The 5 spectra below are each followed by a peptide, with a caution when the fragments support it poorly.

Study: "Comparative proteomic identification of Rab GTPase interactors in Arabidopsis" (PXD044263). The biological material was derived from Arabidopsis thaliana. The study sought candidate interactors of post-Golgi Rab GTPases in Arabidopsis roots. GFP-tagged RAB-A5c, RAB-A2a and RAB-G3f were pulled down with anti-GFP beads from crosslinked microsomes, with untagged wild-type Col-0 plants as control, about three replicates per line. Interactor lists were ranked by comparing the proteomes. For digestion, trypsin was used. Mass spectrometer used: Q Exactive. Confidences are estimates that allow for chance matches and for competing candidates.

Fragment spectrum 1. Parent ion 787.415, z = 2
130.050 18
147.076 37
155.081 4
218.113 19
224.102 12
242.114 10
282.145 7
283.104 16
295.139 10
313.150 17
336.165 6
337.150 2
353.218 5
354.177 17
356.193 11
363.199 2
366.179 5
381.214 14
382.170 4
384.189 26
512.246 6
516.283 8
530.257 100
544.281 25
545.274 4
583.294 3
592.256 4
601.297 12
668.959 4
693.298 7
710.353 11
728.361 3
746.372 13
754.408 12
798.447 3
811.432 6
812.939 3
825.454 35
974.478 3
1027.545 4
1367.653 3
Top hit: unknown

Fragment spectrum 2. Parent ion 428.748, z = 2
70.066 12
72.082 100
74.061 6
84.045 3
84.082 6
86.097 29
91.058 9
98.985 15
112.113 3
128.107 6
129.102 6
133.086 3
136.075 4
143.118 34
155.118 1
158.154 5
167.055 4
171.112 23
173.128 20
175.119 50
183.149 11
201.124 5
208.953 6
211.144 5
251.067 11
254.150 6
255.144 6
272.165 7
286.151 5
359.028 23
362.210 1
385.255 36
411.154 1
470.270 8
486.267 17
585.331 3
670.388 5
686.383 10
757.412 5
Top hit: not identified

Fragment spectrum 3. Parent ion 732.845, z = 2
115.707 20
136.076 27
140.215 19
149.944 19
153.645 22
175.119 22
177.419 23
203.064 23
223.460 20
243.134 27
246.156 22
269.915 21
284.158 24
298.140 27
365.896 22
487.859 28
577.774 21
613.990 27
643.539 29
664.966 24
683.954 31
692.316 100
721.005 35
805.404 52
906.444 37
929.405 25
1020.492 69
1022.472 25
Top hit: DSLENTLTESEAR (0.98)
Explained peaks:
  692.316 y6
  1020.492 y9
  805.404 y7
  906.444 y8
  298.140 b3-18
  243.134 internal LE
  203.064 b2
  246.156 y2
  175.119 y1

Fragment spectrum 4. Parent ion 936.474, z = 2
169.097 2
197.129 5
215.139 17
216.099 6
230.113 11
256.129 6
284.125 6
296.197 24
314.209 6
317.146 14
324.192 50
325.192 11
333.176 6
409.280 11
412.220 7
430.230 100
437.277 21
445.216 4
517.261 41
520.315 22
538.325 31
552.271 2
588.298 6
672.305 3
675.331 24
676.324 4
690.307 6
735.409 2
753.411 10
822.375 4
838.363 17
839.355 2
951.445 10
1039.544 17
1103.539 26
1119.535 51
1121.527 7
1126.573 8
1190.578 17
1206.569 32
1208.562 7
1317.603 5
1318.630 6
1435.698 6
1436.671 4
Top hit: unassigned

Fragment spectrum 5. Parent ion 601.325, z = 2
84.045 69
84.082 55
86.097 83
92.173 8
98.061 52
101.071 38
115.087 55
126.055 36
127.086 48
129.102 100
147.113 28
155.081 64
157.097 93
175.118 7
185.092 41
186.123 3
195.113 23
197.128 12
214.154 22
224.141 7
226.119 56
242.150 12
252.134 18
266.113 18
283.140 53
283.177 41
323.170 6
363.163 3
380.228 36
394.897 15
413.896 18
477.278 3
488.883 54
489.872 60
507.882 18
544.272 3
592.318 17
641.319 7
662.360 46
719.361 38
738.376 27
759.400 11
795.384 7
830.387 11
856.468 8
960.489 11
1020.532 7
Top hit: unknown